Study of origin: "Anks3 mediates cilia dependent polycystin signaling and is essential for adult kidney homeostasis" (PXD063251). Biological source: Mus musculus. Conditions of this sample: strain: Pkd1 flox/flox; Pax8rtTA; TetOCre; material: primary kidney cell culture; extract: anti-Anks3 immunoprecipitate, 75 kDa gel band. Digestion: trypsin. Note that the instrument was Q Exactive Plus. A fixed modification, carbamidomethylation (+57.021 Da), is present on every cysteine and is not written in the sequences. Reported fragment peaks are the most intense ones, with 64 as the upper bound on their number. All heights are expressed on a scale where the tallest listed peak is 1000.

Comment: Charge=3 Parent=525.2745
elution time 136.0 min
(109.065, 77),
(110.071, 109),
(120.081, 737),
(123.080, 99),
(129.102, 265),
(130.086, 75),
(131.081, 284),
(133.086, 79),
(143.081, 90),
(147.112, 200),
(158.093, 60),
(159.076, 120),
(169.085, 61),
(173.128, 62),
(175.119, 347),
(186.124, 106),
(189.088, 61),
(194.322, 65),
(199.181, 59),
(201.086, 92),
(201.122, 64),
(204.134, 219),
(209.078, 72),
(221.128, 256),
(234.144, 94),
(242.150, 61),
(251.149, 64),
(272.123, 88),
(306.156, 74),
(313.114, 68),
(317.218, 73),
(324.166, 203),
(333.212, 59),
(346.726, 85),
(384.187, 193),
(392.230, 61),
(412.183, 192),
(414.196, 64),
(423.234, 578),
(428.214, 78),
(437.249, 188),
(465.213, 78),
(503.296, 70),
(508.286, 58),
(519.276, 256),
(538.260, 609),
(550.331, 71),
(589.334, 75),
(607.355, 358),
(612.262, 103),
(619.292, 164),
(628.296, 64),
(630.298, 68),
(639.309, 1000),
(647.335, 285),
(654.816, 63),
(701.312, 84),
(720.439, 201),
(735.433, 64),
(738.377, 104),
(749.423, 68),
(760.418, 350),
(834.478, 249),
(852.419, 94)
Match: SAAAEAEAILQDAVSK, 0.99
PTMs: none | Monoisotopic mass: 1572.7995 Da | Error: +1.4 ppm | Share of listed intensity explained: 26% | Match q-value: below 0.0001 | Protein: Huntingtin-interacting protein 1-related protein (Hip1r, Q9JKY5) | Position in protein: 626-641 | Residues the ladder does not order: S1-A2, A3-A8, D12-A13
Interpreted peaks: y2-NH3^2 = 109.065; y1-H2O = 129.102; y1-NH3 = 130.086; a2 = 131.081; y1 = 147.112; b2 = 159.076; y2 = 234.144; AAE internal = 272.123; y3 = 333.212; b5-H2O = 412.183; QDAV internal = 414.196; LQDA internal = 428.214; y5 = 519.276; b7-H2O = 612.262; y6 = 647.335; b8 = 701.312; y7 = 760.418